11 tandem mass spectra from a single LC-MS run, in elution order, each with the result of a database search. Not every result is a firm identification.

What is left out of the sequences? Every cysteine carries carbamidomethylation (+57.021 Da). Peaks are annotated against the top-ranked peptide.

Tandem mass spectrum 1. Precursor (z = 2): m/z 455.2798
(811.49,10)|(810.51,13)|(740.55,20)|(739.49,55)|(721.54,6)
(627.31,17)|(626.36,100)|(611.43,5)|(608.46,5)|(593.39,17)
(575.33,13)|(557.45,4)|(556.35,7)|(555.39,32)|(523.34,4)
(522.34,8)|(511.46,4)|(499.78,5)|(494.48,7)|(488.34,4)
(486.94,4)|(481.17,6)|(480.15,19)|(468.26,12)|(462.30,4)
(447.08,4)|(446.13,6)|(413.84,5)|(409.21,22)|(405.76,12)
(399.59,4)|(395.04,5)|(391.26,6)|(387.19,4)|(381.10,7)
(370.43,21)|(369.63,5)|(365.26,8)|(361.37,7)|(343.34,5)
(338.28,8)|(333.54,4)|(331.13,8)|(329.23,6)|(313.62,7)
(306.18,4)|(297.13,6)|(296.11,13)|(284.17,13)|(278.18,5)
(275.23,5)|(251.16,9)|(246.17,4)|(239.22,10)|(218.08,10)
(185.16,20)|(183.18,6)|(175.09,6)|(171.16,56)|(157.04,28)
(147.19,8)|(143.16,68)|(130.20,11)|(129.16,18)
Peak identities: 147.19 is y(1) +K, 218.08 is y(2) +A, 331.13 is y(3) +L, 468.26 is y(4) +H, 555.39 is y(5) +S, 278.18 is y(5)^2+, 626.36 is y(6) +A, 739.49 is y(7) +I, 370.43 is y(7)^2+, 810.51 is y(8) +A, 405.76 is y(8)^2+, 171.16 is b(2) +VA, 284.17 is b(3) +I, 129.16 is y(1)-18, 608.46 is y(6)-18, 721.54 is y(7)-18, 143.16 is a(2), 556.35 is y(5) M+1, 627.31 is y(6) M+1, 740.55 is y(7) M+1
Ranked matches: {"VAIASHLAK": "very high"}
Mods: none
Chemical formula: C41H72N12O11
Theoretical neutral mass: 908.5444 Da

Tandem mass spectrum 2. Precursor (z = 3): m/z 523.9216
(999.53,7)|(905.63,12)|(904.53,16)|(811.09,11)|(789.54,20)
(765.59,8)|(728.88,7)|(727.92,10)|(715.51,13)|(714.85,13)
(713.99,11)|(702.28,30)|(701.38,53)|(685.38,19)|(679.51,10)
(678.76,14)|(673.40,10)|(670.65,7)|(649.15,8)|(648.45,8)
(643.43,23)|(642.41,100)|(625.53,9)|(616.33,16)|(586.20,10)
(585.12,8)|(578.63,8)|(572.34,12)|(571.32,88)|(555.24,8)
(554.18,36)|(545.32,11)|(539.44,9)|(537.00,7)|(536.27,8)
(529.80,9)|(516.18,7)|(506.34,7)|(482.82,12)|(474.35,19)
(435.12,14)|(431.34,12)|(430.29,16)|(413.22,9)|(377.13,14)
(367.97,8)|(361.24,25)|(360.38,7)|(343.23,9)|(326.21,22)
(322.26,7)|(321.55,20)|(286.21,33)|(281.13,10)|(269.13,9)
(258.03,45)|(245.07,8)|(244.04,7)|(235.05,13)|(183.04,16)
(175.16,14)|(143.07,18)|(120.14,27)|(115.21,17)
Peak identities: 175.16 is y(1) +R, 361.24 is y(3) +GE, 474.35 is y(4) +I, 571.32 is y(5) +P, 685.38 is y(6) +N, 269.13 is b(2) +MH, 554.18 is b(5) +VDA, 701.38 is b(6) +F, 642.41 is y(12)-18^2+, 536.27 is b(5)-18, 286.21 is y(5)^2+ or y(2)-18, 343.23 is y(3)-18 or y(6)^2+, 120.14 is imm. F, 555.24 is b(5) M+1, 572.34 is y(5) M+1, 702.28 is b(6) M+1
Ranked matches: {"MHVDAFPSNPIGER": "very high"}
Mods: none
Chemical formula: C68H104N20O21S
Theoretical neutral mass: 1568.7406 Da

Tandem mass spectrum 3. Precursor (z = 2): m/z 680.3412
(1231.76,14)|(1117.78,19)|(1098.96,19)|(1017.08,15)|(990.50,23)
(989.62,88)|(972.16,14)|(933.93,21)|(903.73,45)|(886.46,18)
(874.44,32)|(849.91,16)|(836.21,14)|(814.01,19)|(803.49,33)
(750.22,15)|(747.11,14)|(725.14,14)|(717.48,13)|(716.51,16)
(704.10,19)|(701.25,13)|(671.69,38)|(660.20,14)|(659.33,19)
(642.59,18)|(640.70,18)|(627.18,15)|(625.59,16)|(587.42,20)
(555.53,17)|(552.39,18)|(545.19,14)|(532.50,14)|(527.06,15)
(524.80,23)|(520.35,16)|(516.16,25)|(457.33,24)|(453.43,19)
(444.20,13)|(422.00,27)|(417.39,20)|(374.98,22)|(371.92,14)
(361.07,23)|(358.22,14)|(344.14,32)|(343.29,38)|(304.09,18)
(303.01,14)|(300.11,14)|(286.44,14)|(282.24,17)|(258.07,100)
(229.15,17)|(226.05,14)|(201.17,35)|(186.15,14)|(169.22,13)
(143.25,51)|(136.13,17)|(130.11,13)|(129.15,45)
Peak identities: 304.09 is y(2) +ER, 417.39 is y(3) +L, 516.16 is y(4) +V, 587.42 is y(5) +A, 716.51 is y(6) +E, 803.49 is y(7) +S, 874.44 is y(8) +A, 989.62 is y(9) +D, 143.25 is b(2) +AA, 258.07 is b(3) +D, 343.29 is a(4), 671.69 is precursor-18^2+, 990.50 is y(9) M+1
Ranked matches: {"AADIDASEAVLER": "very high"}
Mods: none
Chemical formula: C56H94N16O23
Theoretical neutral mass: 1358.6678 Da
Protein: VWFA domain-containing protein (TK0001_5349, A0A2N9AX67)
Position in protein: 253-265
Protein's organism: Methylorubrum extorquens

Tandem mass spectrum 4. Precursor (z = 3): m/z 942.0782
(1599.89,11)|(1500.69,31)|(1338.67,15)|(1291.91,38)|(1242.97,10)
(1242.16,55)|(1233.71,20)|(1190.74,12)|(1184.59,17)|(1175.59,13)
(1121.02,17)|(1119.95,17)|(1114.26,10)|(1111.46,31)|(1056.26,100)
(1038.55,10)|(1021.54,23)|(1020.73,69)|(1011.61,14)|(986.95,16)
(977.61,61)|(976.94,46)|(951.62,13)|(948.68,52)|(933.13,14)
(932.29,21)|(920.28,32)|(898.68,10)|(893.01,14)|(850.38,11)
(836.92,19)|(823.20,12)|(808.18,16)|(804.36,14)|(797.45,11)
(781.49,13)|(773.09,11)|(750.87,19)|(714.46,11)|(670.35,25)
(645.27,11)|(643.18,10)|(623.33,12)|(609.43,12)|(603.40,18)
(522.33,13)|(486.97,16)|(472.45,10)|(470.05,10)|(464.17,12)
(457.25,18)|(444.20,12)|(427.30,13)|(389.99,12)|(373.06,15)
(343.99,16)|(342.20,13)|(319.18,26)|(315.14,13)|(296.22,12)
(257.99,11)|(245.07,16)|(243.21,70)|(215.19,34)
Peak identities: 319.18 is y(3) +GSR, 603.40 is y(5) +FH, 850.38 is y(7) +SC, 951.62 is y(8) +T, 1038.55 is y(9) +S, 1500.69 is y(13), 750.87 is y(13)^2+, 948.68 is y(17)^2+, 976.94 is y(18)^2+ +G, 1020.73 is y(19)^2+ +S, 1056.26 is y(20)^2+ +A, 1119.95 is y(21)^2+ +Q, 1184.59 is y(22)^2+ +E, 1242.16 is y(23)^2+ +D, 1291.91 is y(24)^2+ +V, 243.21 is b(2) +IE, 342.20 is b(3) +V, 457.25 is b(4) +D, 714.46 is b(6) +EQ, 1111.46 is b(21)^2+, 1011.61 is y(19)-18^2+, 1175.59 is y(22)-18^2+, 215.19 is a(2)
Ranked matches: {"IEVDEQASGPQAVSMEDSTSCFHGSR": "very high"}
Mods: only the fixed ones
Chemical formula: C114H178N34O46S2
Theoretical neutral mass: 2823.2076 Da

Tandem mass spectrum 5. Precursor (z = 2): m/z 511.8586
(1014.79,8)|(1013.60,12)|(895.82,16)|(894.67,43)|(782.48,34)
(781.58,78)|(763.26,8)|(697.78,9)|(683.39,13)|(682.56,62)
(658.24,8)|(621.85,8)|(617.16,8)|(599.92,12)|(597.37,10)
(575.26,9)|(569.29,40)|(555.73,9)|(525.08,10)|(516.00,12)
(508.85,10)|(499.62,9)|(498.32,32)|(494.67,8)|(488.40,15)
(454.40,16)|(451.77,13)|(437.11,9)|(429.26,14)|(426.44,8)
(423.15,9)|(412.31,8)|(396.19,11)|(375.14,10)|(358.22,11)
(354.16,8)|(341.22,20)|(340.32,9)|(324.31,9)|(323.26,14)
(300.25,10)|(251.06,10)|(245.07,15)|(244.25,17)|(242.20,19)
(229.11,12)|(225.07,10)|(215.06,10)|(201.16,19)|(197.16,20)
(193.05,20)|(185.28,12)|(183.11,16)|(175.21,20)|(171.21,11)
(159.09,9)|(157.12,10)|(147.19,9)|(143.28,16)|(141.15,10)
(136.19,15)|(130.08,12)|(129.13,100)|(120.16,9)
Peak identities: 175.21 is y(1) +R, 498.32 is y(4) +PIL, 569.29 is y(5) +A, 682.56 is y(6) +L, 781.58 is y(7) +V, 894.67 is y(8) +L, 242.20 is b(2) +KL, 341.22 is b(3) +V, 454.40 is b(4) +L, 157.12 is y(1)-18, 323.26 is b(3)-18, 426.44 is a(4), 683.39 is y(6) M+1, 782.48 is y(7) M+1, 895.82 is y(8) M+1
Ranked matches: {"KLVLAPILR": "very high"}
Mods: none
Chemical formula: C49H91N13O10
Theoretical neutral mass: 1021.7012 Da
Protein: Uracil phosphoribosyltransferase (upp, A0A1S1P807)
Position in protein: 78-86
Protein's organism: Methylorubrum extorquens

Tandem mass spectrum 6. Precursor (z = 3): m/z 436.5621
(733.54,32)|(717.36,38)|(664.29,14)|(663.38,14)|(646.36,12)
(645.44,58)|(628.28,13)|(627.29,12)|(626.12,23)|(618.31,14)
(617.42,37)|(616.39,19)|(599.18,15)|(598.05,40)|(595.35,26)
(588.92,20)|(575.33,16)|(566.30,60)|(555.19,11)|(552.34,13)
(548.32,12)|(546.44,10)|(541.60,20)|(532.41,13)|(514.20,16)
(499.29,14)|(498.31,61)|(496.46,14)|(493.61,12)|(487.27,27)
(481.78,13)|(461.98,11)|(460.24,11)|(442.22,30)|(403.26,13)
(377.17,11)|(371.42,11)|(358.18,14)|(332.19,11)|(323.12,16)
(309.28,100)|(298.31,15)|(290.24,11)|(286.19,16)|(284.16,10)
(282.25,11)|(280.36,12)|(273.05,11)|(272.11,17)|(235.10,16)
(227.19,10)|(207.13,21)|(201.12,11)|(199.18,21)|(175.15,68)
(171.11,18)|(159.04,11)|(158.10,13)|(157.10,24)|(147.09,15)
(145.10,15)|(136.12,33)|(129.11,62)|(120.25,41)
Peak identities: 175.15 is y(1) +R, 290.24 is y(2) +D, 566.30 is y(4) +EF, 663.38 is y(5) +P, 332.19 is y(5)^2+, 541.60 is y(8)^2+ +RDF, 598.05 is y(9)^2+ +I, 227.19 is b(2) +LI, 498.31 is b(4) +RD, 645.44 is b(5) +F, 157.10 is y(1)-18, 548.32 is y(4)-18, 199.18 is a(2), 120.25 is imm. F, 499.29 is b(4) M+1, 646.36 is b(5) M+1
Ranked matches: {"LIRDFPEFDR": "very high"}
Mods: none
Chemical formula: C60H90N16O17
Theoretical neutral mass: 1306.6670 Da

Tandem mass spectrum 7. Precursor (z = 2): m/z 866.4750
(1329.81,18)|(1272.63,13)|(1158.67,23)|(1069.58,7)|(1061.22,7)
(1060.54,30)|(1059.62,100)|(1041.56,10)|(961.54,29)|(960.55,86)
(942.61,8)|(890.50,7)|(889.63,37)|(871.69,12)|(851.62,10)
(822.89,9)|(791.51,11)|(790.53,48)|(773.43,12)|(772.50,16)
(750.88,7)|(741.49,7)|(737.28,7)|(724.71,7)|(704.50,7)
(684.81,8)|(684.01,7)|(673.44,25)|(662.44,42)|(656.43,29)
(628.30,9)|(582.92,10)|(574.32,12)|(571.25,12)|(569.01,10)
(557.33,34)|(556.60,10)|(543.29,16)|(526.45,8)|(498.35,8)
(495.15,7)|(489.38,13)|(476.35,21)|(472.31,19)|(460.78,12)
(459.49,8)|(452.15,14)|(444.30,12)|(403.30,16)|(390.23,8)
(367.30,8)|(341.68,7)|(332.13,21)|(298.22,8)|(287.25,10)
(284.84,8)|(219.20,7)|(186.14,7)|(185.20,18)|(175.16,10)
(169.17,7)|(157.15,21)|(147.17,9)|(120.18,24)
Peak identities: 175.16 is y(1) +R, 476.35 is y(4) +STI, 662.44 is y(6) +GE, 790.53 is y(7) +Q, 889.63 is y(8) +V, 960.55 is y(9) +A, 1059.62 is y(10) +V, 1158.67 is y(11) +V, 1272.63 is y(12) +N, 1329.81 is y(13) +G, 185.20 is b(2) +AI, 332.13 is b(3) +F, 403.30 is b(4) +A, 574.32 is b(6) +GN, 673.44 is b(7) +V, 772.50 is b(8) +V, 942.61 is b(10) +AV, 1041.56 is y(10)-18, 557.33 is b(6)-17, 656.43 is b(7)-17, 157.15 is a(2) or y(1)-18, 120.18 is imm. F, 791.51 is y(7) M+1, 890.50 is y(8) M+1, 961.54 is y(9) M+1, 1060.54 is y(10) M+1
Ranked matches: {"AIFAGNVVAVQGESTIR": "very high"}
Mods: none
Chemical formula: C76H126N22O24
Theoretical neutral mass: 1730.9315 Da

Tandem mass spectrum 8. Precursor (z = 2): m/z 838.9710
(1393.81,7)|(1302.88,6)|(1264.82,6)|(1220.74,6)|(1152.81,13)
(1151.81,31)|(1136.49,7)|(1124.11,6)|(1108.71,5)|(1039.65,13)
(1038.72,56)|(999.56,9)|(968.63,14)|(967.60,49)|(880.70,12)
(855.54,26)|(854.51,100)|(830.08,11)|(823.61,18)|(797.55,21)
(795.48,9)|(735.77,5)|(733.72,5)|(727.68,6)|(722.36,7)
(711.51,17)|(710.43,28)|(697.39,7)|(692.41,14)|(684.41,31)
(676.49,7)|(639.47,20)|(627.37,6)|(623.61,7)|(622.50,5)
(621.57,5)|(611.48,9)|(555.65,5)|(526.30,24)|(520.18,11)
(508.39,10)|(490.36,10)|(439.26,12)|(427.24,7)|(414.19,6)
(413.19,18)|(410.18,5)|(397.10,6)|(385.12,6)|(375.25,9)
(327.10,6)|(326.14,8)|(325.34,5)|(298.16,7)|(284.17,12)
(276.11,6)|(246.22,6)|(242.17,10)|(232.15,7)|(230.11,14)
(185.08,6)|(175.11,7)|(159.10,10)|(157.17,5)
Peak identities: 175.11 is y(1) +R, 276.11 is y(2) +T, 375.25 is y(3) +V, 490.36 is y(4) +D, 627.37 is y(5) +H, 684.41 is y(6) +G, 797.55 is y(7) +I, 854.51 is y(8) +G, 967.60 is y(9) +I, 1038.72 is y(10) +A, 520.18 is y(10)^2+, 1151.81 is y(11) +L, 1264.82 is y(12) +L, 1393.81 is y(13) +E, 697.39 is y(13)^2+, 185.08 is b(2) +SP, 284.17 is b(3) +V, 413.19 is b(4) +E, 526.30 is b(5) +L, 639.47 is b(6) +L, 710.43 is b(7) +A, 823.61 is b(8) +I, 880.70 is b(9) +G, 1302.88 is b(13), 508.39 is b(5)-18, 621.57 is b(6)-18, 692.41 is b(7)-18, 611.48 is a(6), 795.48 is y(15)^2+ or a(8), 830.08 is precursor-18^2+, 414.19 is b(4) M+1, 711.51 is b(7) M+1, 855.54 is y(8) M+1, 968.63 is y(9) M+1, 1039.65 is y(10) M+1, 1152.81 is y(11) M+1
Ranked matches: {"SPVELLAIGIGHDVTR": "very high"}
Mods: none
Chemical formula: C74H125N21O23
Theoretical neutral mass: 1675.9257 Da

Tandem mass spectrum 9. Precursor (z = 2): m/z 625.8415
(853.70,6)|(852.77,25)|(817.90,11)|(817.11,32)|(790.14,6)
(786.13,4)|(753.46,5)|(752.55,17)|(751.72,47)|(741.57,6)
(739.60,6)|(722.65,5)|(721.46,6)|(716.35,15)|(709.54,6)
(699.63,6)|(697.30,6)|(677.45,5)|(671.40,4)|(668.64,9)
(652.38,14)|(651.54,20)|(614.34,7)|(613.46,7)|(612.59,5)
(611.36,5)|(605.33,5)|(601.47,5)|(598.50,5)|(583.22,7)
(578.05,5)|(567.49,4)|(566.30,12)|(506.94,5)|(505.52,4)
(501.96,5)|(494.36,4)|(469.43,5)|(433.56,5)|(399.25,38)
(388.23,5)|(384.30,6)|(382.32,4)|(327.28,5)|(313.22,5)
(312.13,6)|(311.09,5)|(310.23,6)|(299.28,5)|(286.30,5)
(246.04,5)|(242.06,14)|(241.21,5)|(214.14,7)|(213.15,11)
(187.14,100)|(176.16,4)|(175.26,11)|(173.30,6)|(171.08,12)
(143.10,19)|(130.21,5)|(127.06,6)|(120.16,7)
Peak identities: 187.14 is y(2) +PA, 399.25 is y(4) +PD, 668.64 is y(7) +VGL, 852.77 is b(10), 310.23 is b(4)-18, 566.30 is b(7)-17, 567.49 is b(7)-17 M+1, 853.70 is b(10) M+1
Ranked matches: {"QGAALAAVGLPDPA": "moderate"}

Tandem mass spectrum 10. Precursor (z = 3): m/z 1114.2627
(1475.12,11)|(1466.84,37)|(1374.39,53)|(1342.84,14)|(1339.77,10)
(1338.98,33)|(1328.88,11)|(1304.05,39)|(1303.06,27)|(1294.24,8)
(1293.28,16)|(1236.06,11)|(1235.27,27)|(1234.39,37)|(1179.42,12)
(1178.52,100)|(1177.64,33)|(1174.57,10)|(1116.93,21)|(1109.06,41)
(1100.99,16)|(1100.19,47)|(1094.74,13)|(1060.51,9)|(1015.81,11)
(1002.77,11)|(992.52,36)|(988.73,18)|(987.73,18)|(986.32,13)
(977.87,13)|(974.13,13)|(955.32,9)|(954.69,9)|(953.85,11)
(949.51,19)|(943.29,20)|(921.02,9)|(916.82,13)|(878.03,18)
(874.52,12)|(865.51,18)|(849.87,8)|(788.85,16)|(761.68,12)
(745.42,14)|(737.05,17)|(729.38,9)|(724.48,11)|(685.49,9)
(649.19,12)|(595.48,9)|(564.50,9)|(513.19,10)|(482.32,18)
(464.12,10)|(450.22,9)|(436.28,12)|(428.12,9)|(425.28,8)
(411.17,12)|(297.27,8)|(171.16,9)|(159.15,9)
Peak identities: 564.50 is y(4), 921.02 is y(15)^2+, 1177.64 is y(20)^2+, 1234.39 is y(21)^2+ +I, 1303.06 is y(22)^2+ +H, 411.17 is b(4), 482.32 is b(5) +A, 595.48 is b(6) +I, 874.52 is b(9) +AAH, 987.73 is b(10) +I, 171.16 is a(2), 977.87 is y(16)^2+ or y(26)^3+
Ranked matches: {"TPVLAIAAHIPSSEIGLNYFQATRPEELFR": "high"}
Mods: none
Chemical formula: C153H238N40O44
Theoretical neutral mass: 3339.7616 Da
Protein: Pyruvate dehydrogenase [ubiquinone] (poxB, A0AAX3WMM7)
Position in protein: 94-123
Protein's organism: Methylorubrum extorquens

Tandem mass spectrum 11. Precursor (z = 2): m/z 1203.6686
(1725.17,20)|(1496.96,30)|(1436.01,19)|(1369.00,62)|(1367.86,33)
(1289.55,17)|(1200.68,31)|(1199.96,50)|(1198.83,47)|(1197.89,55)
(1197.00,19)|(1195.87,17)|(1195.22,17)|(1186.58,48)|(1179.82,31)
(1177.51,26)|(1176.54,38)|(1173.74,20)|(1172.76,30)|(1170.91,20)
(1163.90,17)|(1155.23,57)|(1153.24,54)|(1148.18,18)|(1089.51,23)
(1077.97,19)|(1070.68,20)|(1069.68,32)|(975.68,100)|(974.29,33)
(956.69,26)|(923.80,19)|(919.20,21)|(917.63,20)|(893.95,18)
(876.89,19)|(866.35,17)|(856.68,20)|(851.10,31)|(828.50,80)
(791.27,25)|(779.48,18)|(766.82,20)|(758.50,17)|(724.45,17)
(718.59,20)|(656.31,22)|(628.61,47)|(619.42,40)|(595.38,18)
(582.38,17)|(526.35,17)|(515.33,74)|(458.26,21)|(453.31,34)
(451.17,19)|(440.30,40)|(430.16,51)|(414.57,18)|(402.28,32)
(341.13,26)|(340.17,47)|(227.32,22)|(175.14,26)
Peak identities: 175.14 is y(1) +R, 402.28 is y(3) +NL, 515.33 is y(4) +L, 628.61 is y(5) +I, 828.50 is y(7) +AE, 956.69 is y(8) +Q, 1069.68 is y(9) +L, 1197.89 is y(10) +Q, 1367.86 is y(12) +GL, 1496.96 is y(13) +E, 1153.24 is y(21)^2+, 458.26 is b(5), 917.63 is y(16)-18^2+, 440.30 is b(5)-18, 779.48 is b(8)-18, 656.31 is a(7) or y(11)^2+, 1070.68 is y(9) M+1, 1198.83 is y(10) M+1
Ranked matches: {"TGEGLPELLEGLQLQAEILNLR": "very high"}
Mods: none
Chemical formula: C106H180N28O35
Theoretical neutral mass: 2405.3166 Da
Protein: Translation initiation factor IF-2 (infB, A0A2N9AQR3)
Position in protein: 634-655
Protein's organism: Methylorubrum extorquens

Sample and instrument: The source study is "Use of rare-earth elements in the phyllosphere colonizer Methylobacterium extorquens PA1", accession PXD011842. The sample derives from Methylorubrum extorquens PA1. Conditions of this sample: strain: PA1; material: bacterial cells. The sample was digested using trypsin. Instrument and fragmentation method: Orbitrap Fusion, HCD. Fragment tolerance: 0.5 m/z.